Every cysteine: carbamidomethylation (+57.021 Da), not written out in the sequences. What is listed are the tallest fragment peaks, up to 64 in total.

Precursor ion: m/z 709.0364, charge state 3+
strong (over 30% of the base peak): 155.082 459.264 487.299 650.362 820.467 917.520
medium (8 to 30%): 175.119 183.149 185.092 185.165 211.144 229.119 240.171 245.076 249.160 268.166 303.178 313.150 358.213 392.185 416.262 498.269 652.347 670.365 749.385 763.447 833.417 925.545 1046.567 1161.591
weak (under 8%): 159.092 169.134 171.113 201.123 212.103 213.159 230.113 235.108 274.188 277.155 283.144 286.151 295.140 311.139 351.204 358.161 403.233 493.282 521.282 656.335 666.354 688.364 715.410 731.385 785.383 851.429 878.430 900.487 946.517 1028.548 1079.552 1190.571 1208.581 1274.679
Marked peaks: y1 +R at 175.12 | y2 +Q at 303.18 | y3 +L at 416.26 | y4 +A at 487.30 | y5 +Y at 650.36 | y6 +L at 763.45 | y7 +G at 820.47 | y8 +P at 917.52 | y8²⁺ at 459.26 | y9 +E at 1046.57 | y10 +D at 1161.59 | y11 +L at 1274.68 | y17³⁺ at 666.35 | b3 +AGT at 230.11 | b7 at 688.36 | b8 +Y at 851.43 | b11 +LDE at 1208.58 | y2-NH3 at 286.15 | y8-NH3 at 900.49 | y9-H2O at 1028.55 | b3-H2O at 212.10 | b4-H2O at 313.15 | b8-H2O at 833.42 | b11-H2O at 1190.57 | int(PG) at 155.08 | int(GL) at 171.11 | int(PL-CO) at 183.15 | int(LD-CO) at 201.12 | int(PL) at 211.14 | int(LD) at 229.12 | int(YA) at 235.11 | int(DE) at 245.08 | int(YL-CO) at 249.16 | int(PGL) at 268.17 | int(YL) at 277.16 | int(FY-CO) at 283.14 | int(FY) at 311.14 | int(LDE) at 358.16 | int(PLF) at 358.21 | int(YLD) at 392.19 | int(PLFYLD) at 749.39
Leading candidate: AGTTPLFYLDEPGLYALQR 99%
Formula: C99H149N23O29; Theoretical neutral mass: 2124.0892 Da; Precursor error: -0.8 ppm; Explained intensity: 82%; Source protein: Cobalamin-independent methionine synthase MetE C-terminal/archaeal domain-containing protein (MXAN_1973, Q1DAW5); Protein positions: 180-198; Observed mass: 2124.087 Da; Residues whose order the peaks leave open: A1-G2, T4-F7

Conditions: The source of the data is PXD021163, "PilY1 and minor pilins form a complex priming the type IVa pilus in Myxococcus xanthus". The specimen is from Myxococcus xanthus DK 1622. Protein digestion was performed with trypsin. Source instrument: Q Exactive.